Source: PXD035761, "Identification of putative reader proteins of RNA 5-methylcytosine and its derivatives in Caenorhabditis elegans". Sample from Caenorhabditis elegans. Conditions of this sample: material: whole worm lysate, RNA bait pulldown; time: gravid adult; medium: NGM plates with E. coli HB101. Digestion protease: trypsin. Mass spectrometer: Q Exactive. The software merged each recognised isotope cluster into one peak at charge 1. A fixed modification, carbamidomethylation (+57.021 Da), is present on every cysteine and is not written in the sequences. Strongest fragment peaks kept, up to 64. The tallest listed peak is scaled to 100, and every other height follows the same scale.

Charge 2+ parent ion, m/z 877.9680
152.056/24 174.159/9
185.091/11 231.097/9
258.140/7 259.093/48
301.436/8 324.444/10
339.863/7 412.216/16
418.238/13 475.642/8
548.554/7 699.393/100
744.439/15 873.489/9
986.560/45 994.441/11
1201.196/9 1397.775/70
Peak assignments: 699.393 y(15)++, 1397.775 y(15), 259.093 b(2), 986.560 y(10), 412.216 internal PSGGI, 744.439 y(8), 418.238 y(4), 185.091 internal PS, 873.489 y(9), 231.097 a(2)
Top hit: EEVPSGGILT[Formyl]GVGIVSGR, low, 40%
Measured neutral mass: 1753.921 Da